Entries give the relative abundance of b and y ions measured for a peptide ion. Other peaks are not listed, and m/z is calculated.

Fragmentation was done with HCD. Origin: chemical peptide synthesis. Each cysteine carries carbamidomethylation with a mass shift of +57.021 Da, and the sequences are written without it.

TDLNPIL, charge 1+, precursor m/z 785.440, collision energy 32
217.082   29 b2
245.186   14 y2
330.166   25 b3
342.239   100 y3
444.209   28 b4
456.282   9 y4
541.262   26 b5
654.346   8 b6

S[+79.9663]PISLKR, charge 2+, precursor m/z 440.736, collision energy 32
175.119   14 y1
252.169   10 y4++
303.214   4 y2
308.711   3 y5++
357.237   29 y6++
378.142   3 b3
416.298   8 y3
503.330   100 y4
616.414   24 y5
713.467   6 y6

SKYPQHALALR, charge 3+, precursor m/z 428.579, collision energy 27
175.119   6 y1
216.134   24 b2
288.203   2 y2
340.714   18 y6++
359.240   10 y3
371.188   7 b6++
379.198   15 b3
404.743   6 y7++
406.706   4 b7++
453.269   82 y8++
472.324   27 y4
498.767   1 b9++
534.801   100 y9++
543.361   34 y5
598.849   2 y10++
604.309   4 b5
680.420   30 y6
808.479   10 y7
905.532   3 y8

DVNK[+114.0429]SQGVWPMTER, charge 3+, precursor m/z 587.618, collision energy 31
175.119   9 y1
215.103   7 b2
304.162   2 y2
317.155   20 y5++
329.146   2 b3
405.209   9 y3
410.195   6 y6++
488.239   4 y8++
536.250   13 y4
564.775   2 b9++
571.283   4 b4
633.302   100 y5
716.854   2 y11++
773.875   2 y12++
786.374   3 b6
819.382   36 y6
843.396   6 b7
918.450   3 y7
942.464   12 b8
975.472   7 y8
1103.530   2 y9
1190.562   4 y10

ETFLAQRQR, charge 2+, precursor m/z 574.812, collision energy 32
175.119   61 y1
231.098   30 b2
294.172   5 y4++
303.178   20 y2
329.691   6 y5++
378.166   33 b3
386.233   12 y6++
459.279   6 y3
459.767   29 y7++
491.250   6 b4
510.291   100 y8++
562.287   5 b5
587.337   12 y4
658.374   24 y5
771.458   12 y6
846.447   21 b7
918.527   11 y7
974.505   23 b8

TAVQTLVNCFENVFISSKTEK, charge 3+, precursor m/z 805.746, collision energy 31
147.113   19 y1
173.092   100 b2
272.160   35 b3
377.203   17 y3
400.219   10 b4
505.298   8 y4
592.330   9 y5
614.351   11 b6
679.362   78 y6
792.446   34 y7
794.887   13 y13++
851.909   26 y14++
901.443   24 y15++
939.515   85 y8
957.985   30 y16++
1008.509   33 y17++
1038.583   14 y9
1072.538   14 y18++
1122.073   12 y19++
1152.626   26 y10
1281.668   20 y11
1428.737   17 y12
1588.768   10 y13
1702.811   17 y14

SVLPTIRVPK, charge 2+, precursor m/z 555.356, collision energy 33
147.113   2 y1
187.108   41 b2
244.166   6 y2
300.192   5 b3
357.237   1 y6++
405.763   64 y7++
462.305   18 y8++
499.335   3 y4
612.419   6 y5
713.467   16 y6
767.477   2 b7
810.520   100 y7
866.546   2 b8
923.604   13 y8

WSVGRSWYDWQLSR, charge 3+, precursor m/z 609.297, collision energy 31
175.119   6 y1
262.151   7 y2
274.119   9 b2
345.190   2 y5++
375.235   21 y3
503.294   23 y4
586.310   1 b5
673.342   3 b6
689.373   34 y5
727.352   25 y11++
776.886   55 y12++
804.400   21 y6
820.402   100 y13++
859.421   3 b7
967.463   6 y7
1022.484   1 b8
1137.511   5 b9
1240.575   2 y9

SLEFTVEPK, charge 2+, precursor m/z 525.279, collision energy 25
201.123   52 b2
244.166   20 y2
330.166   18 b3
373.208   9 y3
425.221   1 y7++
472.277   7 y4
477.234   5 b4
481.763   3 y8++
573.324   23 y5
578.282   1 b5
720.393   51 y6
849.435   100 y7

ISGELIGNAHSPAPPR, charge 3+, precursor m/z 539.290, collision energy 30
175.119   3 y1
201.123   30 b2
258.145   5 b3
269.161   1 y5++
272.172   3 y2
369.224   20 y3
381.206   5 y7++
387.187   28 b4
416.725   1 y8++
440.262   3 y4
473.746   4 y9++
500.271   8 b5
502.257   48 y10++
537.314   41 y5
558.799   51 y11++
615.341   39 y12++
624.346   32 y6
679.862   8 y13++
708.373   73 y14++
751.889   100 y15++
761.405   20 y7
832.442   11 y8
946.485   8 y9
1003.507   37 y10
1116.591   11 y11

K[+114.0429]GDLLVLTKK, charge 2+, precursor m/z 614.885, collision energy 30
147.113   51 y1
275.208   55 y2
300.167   24 b2
376.255   75 y3
415.194   46 b3
489.340   100 y4
493.816   3 y9++
528.278   33 b4
588.408   70 y5
641.362   48 b5
701.492   57 y6
740.430   75 b6
814.576   45 y7
853.514   50 b7
929.603   57 y8
954.562   32 b8
986.624   86 y9
1082.657   11 b9